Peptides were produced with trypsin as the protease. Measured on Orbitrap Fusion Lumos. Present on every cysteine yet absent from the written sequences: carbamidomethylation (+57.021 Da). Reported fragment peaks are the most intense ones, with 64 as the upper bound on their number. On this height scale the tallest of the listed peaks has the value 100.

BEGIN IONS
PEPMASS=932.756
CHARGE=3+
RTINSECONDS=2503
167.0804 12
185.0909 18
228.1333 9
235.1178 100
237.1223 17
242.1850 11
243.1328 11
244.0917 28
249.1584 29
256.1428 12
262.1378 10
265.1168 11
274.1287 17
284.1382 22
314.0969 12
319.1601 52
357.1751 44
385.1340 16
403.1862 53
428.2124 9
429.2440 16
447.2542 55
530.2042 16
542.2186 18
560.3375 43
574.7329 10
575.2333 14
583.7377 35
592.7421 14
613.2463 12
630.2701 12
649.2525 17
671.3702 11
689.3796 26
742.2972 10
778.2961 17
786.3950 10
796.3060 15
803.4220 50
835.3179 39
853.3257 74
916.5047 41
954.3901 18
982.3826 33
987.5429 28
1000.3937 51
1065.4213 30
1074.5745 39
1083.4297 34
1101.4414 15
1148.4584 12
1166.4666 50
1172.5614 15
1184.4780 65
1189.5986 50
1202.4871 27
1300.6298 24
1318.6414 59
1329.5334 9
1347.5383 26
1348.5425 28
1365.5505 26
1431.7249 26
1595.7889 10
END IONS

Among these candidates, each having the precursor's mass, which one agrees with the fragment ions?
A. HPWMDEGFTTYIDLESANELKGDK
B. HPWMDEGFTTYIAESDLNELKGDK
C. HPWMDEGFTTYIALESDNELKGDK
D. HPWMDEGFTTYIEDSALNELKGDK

Option D.

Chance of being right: 0.99
Labelled peaks:
  228.1333 internal LN
  235.1178 b2
  237.1223 internal TY-CO
  242.1850 internal LK
  243.1328 internal IE
  244.0917 internal NE
  256.1428 internal PW-CO
  262.1378 y2
  265.1168 internal TY
  284.1382 internal PW
  319.1601 y3
  357.1751 internal LNE
  403.1862 b3-H2O
  428.2124 internal ALNE
  429.2440 y4-H2O
  447.2542 y4
  530.2042 internal PWMD
  542.2186 b9-H2O++
  560.3375 y5
  592.7421 b10-H2O++
  649.2525 b5-H2O
  671.3702 y6-H2O
  689.3796 y6
  778.2961 b6-H2O
  786.3950 y7-NH3
  796.3060 b6
  803.4220 y7
  835.3179 b7-H2O
  853.3257 b7
  916.5047 y8
  982.3826 b8-H2O
  987.5429 y9
  1000.3937 b8
  1074.5745 y10
  1083.4297 b9-H2O
  1101.4414 b9
  1184.4780 b10-H2O
  1189.5986 y11
  1202.4871 b10
  1300.6298 y12-H2O
  1318.6414 y12
  1347.5383 b11-H2O
  1348.5425 b11-H2O 13C
  1365.5505 b11
  1431.7249 y13